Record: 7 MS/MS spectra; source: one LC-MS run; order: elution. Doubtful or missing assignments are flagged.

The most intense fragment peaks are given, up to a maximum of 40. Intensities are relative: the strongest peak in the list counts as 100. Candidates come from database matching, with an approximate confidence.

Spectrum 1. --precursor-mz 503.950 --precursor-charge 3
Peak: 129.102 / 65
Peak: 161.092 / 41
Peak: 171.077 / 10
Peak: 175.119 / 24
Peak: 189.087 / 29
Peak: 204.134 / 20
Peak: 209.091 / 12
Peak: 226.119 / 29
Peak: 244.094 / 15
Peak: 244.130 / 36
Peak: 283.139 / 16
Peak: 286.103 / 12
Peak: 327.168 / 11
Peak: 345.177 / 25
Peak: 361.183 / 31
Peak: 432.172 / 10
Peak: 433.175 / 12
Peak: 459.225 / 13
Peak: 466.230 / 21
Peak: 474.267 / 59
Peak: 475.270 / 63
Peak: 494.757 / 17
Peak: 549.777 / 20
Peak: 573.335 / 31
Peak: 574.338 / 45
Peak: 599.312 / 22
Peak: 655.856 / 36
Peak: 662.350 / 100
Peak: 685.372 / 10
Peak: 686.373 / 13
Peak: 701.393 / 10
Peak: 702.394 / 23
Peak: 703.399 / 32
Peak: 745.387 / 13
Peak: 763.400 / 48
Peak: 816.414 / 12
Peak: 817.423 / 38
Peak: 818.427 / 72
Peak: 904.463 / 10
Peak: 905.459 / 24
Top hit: AKLVHMEERLGAR
Posterior probability: 0.90
Assignments:
m/z 175.119: y1
m/z 549.777: y9^2+
m/z 599.312: y10^2+
m/z 655.856: y11^2+
m/z 701.393: y6
Another precursor seems to contribute: DKTPVFDGK [z=2] - y2 204.134, b2 244.130, b3 345.177, y4 466.230, y6 662.350, y7 763.400

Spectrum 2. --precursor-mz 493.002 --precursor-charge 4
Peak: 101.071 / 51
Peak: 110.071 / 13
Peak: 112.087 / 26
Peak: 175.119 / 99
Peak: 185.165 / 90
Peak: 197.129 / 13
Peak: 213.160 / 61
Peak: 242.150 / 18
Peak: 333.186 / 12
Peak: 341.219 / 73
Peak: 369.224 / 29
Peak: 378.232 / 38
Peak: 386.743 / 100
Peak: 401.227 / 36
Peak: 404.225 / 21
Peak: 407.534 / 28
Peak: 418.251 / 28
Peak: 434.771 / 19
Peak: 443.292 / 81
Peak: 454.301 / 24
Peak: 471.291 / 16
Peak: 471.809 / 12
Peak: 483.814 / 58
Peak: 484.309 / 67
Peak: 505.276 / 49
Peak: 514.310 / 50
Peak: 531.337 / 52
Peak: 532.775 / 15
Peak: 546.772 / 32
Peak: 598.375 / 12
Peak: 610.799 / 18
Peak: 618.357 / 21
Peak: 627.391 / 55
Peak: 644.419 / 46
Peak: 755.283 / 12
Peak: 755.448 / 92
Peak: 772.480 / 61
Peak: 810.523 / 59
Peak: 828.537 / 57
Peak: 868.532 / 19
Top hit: DGRIHTQFHQMLTATGR
Posterior probability: 0.90
Assignments:
m/z 101.071: imm(Q)
m/z 110.071: imm(H)
m/z 112.087: imm(R-17)
m/z 175.119: y1
m/z 333.186: y3
m/z 404.225: y4
m/z 407.534: b10^3+
m/z 505.276: y5
m/z 546.772: b9^2+
m/z 610.799: b10^2+
m/z 618.357: y6
Another precursor seems to contribute: VLQILSRR [z=2] - b2 213.160, b3 341.219, y3 418.251, b4 454.301, y4 531.337, y5 644.419, y6 772.480, b7 810.523

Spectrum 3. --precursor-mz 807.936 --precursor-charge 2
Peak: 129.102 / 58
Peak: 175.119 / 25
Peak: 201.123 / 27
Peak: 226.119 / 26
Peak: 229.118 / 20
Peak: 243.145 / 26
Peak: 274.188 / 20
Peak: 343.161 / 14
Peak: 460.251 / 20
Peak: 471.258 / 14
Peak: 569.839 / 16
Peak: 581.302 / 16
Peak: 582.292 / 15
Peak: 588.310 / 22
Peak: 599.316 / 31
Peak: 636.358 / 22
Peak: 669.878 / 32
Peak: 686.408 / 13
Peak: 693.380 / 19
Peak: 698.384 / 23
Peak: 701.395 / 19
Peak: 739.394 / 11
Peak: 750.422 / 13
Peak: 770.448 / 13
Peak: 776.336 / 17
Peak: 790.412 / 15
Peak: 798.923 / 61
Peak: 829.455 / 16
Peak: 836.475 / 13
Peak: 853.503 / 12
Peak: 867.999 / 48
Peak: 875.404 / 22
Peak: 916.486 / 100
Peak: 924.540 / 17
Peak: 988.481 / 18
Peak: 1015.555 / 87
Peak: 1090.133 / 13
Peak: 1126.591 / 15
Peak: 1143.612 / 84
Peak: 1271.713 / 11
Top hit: FEAEATLGPLASPRR
Posterior probability: 0.90
Assignments:
m/z 175.119: y1
m/z 569.839: y11^2+
m/z 669.878: y13^2+
m/z 798.923: prec-18^2+
m/z 836.475: y8-17
m/z 853.503: y8

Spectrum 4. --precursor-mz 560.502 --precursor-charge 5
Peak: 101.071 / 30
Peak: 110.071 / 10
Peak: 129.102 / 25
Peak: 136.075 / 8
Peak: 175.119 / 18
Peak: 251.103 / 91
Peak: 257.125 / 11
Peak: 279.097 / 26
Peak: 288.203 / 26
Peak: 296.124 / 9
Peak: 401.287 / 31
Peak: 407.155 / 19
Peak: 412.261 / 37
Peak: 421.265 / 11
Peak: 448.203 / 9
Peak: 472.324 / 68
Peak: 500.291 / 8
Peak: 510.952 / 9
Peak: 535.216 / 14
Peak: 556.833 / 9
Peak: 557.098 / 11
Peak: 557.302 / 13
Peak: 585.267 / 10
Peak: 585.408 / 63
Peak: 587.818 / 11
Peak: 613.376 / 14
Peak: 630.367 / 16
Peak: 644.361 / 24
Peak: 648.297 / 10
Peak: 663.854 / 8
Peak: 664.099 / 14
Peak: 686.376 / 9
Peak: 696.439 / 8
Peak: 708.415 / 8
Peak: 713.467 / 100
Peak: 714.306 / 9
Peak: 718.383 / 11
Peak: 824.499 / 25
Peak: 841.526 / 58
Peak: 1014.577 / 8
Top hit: ATREIYRNLGLKDSLQLLEHGEDK
Posterior probability: 0.90
Assignments:
m/z 101.071: imm(Q)
m/z 110.071: imm(H)
m/z 129.102: y1-18
m/z 136.075: imm(Y)
m/z 448.203: y4
m/z 510.952: b13^3+
m/z 557.098: prec-17^5+
m/z 557.302: prec-17^5+ iso1
m/z 585.267: y5
m/z 587.818: b10^2+
m/z 644.361: b11^2+
m/z 708.415: b12^2+
m/z 714.306: y6

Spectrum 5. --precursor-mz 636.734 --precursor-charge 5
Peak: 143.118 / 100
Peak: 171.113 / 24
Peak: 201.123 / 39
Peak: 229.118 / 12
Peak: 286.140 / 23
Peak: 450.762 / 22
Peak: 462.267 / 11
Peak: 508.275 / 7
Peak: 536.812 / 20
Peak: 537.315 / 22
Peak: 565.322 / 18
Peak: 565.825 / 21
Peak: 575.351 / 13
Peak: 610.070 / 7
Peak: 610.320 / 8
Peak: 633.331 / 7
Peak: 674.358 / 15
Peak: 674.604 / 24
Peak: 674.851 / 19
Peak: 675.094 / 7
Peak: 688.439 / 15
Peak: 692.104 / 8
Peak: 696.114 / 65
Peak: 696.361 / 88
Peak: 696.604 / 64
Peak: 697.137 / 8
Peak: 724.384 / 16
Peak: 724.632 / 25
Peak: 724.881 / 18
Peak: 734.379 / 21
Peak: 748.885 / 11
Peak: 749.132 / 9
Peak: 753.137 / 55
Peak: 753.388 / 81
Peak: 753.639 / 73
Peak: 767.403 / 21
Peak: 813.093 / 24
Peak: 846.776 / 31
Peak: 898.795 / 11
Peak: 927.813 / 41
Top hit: GIDISGVTHVINYRVPENAEDYVHRIGR
Posterior probability: 0.90
Assignments:
m/z 143.118: a2
m/z 171.113: b2
m/z 286.140: b3
m/z 450.762: y7^2+
m/z 508.275: y8^2+
m/z 633.331: prec-17^5+
m/z 734.379: y18^3+
m/z 767.403: y19^3+
m/z 813.093: y20^3+
m/z 846.776: y21^3+
m/z 898.795: y23^3+
m/z 927.813: y24^3+

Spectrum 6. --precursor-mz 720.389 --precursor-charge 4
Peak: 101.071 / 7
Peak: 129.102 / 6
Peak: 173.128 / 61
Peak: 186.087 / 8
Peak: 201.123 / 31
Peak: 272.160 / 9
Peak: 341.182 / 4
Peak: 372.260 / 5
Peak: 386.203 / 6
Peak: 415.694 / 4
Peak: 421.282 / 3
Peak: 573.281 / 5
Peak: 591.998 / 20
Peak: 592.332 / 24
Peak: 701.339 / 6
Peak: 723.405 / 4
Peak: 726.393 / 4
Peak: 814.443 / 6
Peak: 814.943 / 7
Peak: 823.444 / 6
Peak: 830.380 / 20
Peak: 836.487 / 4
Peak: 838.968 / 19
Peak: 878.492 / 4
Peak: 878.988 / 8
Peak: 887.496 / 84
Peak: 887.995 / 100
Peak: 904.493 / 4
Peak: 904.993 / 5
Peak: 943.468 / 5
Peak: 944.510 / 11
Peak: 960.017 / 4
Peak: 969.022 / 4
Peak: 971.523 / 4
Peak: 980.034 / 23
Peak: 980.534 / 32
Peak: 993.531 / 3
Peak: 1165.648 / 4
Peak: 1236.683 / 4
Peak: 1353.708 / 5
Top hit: MRDVAQEIQGLSVSQATDILSYTPKK
Posterior probability: 0.90
Assignments:
m/z 101.071: imm(Q)
m/z 129.102: y1-18
m/z 372.260: y3
m/z 415.694: b7^2+
m/z 573.281: b5
m/z 701.339: b6
m/z 723.405: y6
m/z 726.393: y13^2+
m/z 830.380: b7
m/z 836.487: y7
m/z 904.493: y17^2+
m/z 904.993: y17^2+ iso1
m/z 943.468: b8
m/z 960.017: y18-17^2+
m/z 1165.648: y10
m/z 1236.683: y11
Another precursor seems to contribute: TVANPPLIFNVNWFRKDK [z=3] - b2 201.123, b3 272.160, b4 386.203, y7 993.531, y10 1353.708

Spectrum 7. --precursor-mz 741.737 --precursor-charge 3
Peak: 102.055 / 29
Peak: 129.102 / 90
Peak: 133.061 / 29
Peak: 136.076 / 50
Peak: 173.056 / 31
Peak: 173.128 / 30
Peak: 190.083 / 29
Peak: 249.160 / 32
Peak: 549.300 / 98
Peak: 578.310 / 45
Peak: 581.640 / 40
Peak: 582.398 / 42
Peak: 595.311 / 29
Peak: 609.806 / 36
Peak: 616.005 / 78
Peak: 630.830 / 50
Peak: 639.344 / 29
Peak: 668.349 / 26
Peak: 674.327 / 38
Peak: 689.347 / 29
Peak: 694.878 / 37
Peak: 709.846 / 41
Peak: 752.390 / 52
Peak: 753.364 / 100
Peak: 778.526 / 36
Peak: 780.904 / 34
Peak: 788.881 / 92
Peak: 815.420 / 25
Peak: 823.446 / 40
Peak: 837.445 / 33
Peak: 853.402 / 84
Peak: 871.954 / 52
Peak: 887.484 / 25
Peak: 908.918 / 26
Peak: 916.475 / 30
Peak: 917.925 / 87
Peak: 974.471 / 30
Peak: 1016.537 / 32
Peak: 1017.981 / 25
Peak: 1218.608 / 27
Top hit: ALKLGVPVISEEDFYKMIGN
Posterior probability: 0.60
Assignments:
m/z 102.055: imm(E)
m/z 133.061: y1
m/z 136.076: imm(Y)
m/z 173.056: y2-17
m/z 190.083: y2
m/z 582.398: b6
m/z 778.526: b8

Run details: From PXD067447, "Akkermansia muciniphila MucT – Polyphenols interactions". Source organism: Akkermansia muciniphila ATCC BAA-835. The study examines how the gut bacterium Akkermansia muciniphila MucT adapts at the proteome level to dietary proanthocyanidins, with attention to iron acquisition and xenosiderophore uptake. Cultures were grown in basal medium with cranberry PACs, grape skin PACs, urolithin A or a vehicle control, in triplicate, and harvested after 12 and 21 hours. Recorded for this sample: strain: MucT (ATCC BAA-835); material: cells; medium: basal medium; treatment: vehicle control; time: 12 h. The digest was prepared with trypsin. The instrument in this experiment was Orbitrap Exploris 480; ions were fragmented by HCD.